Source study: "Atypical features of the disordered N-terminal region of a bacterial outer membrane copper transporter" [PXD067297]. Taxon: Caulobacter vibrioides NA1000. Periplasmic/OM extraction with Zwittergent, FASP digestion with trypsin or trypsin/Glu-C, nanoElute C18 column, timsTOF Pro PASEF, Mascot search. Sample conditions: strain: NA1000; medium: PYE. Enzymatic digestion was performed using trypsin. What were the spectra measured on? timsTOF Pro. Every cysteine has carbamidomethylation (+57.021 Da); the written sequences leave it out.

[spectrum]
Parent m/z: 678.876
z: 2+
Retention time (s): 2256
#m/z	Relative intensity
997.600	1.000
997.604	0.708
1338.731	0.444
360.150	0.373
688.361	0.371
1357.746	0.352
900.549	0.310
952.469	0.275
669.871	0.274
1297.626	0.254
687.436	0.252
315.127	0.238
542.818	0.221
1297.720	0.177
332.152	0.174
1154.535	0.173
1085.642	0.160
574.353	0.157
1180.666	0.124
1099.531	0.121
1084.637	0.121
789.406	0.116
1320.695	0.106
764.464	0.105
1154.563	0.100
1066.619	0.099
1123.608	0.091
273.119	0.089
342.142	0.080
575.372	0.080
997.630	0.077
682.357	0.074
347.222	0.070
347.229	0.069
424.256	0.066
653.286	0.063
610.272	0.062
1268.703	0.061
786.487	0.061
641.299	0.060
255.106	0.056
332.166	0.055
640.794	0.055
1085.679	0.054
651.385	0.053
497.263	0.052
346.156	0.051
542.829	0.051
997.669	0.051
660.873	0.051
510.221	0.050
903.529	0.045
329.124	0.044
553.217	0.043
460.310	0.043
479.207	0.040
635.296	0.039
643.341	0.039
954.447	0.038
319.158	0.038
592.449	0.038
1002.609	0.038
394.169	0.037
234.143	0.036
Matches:
1. ASNSPGGVINLISK (50%)
2. ASNSPGGVINLLSK (50%)
Leucine and isoleucine cannot be told apart here.
Observed mass: 1355.737 Da
Fragment matches, assuming the first:
234.143: y2
347.229: y3
460.310: y4
574.353: y5
687.436: y6
900.549: y9
997.604: y10
1084.637: y11
542.818: y11^2+
273.119: b3
360.150: b4
1123.608: b12
1066.619: y11-H2O
1180.666: y12-H2O
255.106: b3-H2O
342.142: b4-H2O
653.286: b8-NH3
669.871: parent-H2O^2+
424.256: internal PGGVI
1085.642: y11 M+1